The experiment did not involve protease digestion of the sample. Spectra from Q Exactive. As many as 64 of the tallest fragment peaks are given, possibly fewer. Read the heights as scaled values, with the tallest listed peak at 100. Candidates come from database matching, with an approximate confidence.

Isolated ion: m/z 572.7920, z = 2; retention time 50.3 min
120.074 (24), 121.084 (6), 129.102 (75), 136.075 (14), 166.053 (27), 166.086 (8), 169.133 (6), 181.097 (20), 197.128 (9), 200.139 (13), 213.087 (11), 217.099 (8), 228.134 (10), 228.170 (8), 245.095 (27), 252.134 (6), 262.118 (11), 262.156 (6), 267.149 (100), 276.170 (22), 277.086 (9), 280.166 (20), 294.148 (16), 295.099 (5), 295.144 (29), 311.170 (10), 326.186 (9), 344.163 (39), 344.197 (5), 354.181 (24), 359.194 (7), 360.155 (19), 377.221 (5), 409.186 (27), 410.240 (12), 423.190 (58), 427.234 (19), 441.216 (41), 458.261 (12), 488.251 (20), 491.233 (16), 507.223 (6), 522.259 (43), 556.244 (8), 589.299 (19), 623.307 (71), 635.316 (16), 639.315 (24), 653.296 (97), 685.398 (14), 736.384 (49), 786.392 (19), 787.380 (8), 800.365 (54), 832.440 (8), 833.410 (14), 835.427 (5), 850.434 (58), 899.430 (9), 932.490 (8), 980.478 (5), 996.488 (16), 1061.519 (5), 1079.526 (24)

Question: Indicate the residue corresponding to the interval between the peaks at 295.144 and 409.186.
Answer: gap=114.042; residue=asparagine (N); residue mass=114.043

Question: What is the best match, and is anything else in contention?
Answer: FFNLTVKEM(+15.99) [99%]

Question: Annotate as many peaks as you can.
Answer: 166.053 y1, 295.099 y2, 423.190 y3, 522.259 y4, 736.384 y6, 850.434 y7, 295.144 b2, 409.186 b3, 277.086 y2-H2O, 359.194 y3-CH4SO, 458.261 y4-CH4SO, 833.410 y7-NH3, 980.478 y8-NH3, 267.149 a2

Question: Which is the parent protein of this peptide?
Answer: Kinesin-like protein KIF20A (KIF20A, O95235), residues 136 to 144.

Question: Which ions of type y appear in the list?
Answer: y1, y2, y3, y4, y6 and y7.

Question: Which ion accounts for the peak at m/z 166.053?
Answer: m/z 166.053 corresponds to y1, i.e. the last residue (M), charge 1+.

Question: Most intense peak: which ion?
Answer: m/z 267.149 is assigned as a2, that is, the first 2 residues (FF), charge 1+, minus CO.